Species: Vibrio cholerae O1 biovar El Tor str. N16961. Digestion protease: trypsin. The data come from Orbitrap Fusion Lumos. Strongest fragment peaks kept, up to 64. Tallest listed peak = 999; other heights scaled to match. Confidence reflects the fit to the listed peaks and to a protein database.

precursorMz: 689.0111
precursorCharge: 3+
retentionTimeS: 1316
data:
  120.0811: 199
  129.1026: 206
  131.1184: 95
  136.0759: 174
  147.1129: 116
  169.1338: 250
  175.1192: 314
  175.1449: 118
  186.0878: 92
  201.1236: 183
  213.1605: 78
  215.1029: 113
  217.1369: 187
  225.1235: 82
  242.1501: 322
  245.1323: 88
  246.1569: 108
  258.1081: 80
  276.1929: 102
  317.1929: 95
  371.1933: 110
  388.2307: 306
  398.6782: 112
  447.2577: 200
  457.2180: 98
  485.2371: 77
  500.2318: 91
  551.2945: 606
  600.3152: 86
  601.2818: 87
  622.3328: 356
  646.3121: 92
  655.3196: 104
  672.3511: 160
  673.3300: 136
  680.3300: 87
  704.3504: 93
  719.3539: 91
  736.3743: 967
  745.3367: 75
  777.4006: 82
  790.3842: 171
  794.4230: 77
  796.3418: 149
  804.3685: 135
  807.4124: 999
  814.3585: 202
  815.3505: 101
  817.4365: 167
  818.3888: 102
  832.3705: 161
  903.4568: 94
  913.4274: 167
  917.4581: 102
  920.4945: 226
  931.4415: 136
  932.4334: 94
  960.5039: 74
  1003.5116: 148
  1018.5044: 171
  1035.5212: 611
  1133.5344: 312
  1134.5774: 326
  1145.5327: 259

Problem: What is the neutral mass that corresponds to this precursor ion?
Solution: Neutral mass: 2064.011 Da; formula: (m/z − 1.00728) × 3.

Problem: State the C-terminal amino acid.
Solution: Arginine, written R.

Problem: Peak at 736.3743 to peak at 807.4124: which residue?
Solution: The distance between the peaks is 71.0381, which fits the residue mass of alanine (A), 71.0371.

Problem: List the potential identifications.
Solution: LQEETGSSVVDIANAYAAAR, probability 0.99

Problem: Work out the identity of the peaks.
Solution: {"136.0759": "imm Y", "175.1192": "y1", "186.0878": "int(AN)", "215.1029": "int(VD)", "225.1235": "b2-NH3", "242.1501": "b2", "246.1569": "y2", "258.1081": "int(QE)", "317.1929": "y3", "371.1933": "b3", "388.2307": "y4", "500.2318": "b4", "551.2945": "y5", "601.2818": "b5", "622.3328": "y6", "719.3539": "y7-NH3", "736.3743": "y7", "745.3367": "b7", "790.3842": "y8-NH3", "804.3685": "a8", "807.4124": "y8", "814.3585": "b8-H2O", "832.3705": "b8", "913.4274": "b9-H2O", "920.4945": "y9", "931.4415": "b9", "1018.5044": "y10-NH3", "1035.5212": "y10", "1145.5327": "b11"}

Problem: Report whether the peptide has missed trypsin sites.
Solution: Missed sites: 0.